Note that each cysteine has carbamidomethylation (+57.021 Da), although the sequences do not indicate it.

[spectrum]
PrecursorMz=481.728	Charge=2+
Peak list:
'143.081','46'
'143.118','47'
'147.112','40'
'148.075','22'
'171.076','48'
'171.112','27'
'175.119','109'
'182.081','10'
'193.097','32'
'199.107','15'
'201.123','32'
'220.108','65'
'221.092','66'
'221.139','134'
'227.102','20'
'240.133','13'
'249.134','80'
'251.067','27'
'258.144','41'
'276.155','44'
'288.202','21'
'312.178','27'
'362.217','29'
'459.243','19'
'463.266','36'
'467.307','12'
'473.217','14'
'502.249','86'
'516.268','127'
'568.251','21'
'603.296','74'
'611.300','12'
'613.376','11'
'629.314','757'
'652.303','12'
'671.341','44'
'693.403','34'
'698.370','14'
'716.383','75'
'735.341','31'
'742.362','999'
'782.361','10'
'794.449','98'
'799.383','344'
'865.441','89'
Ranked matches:
#1 YGP(+15.99)P(+15.99)GFHR: very likely
Mods: oxidation on P3 and oxidation on P4
Intensity explained: 68%
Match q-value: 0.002
From protein: Collagen alpha-4(IV) chain (COL4A4, P53420)
Residues: 1007-1014
Order not shown by the fragments: none
Peak labels: 175.119 [y1] | 312.178 [y2] | 459.243 [y3] | 516.268 [y4] | 629.314 [y5] | 742.362 [y6] | 799.383 [y7] | 221.092 [b2] | 782.361 [y7-NH3] | 193.097 [a2] | 473.217 [precursor-NH3^2+] | 143.081 [GP(+15.99)-CO internal] | 171.076 [GP(+15.99) internal] | 199.107 [P(+15.99)P(+15.99)-CO internal] | 227.102 [P(+15.99)P(+15.99) internal] | 568.251 [P(+15.99)P(+15.99)GFH internal]

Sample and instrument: Source organism: Homo sapiens. Recorded for this sample: material: kidney glomeruli (laser-microdissected, FFPE biopsy); clinical group: membranous nephropathy. Proteolysis was carried out with trypsin. Acquisition instrument: Q Exactive.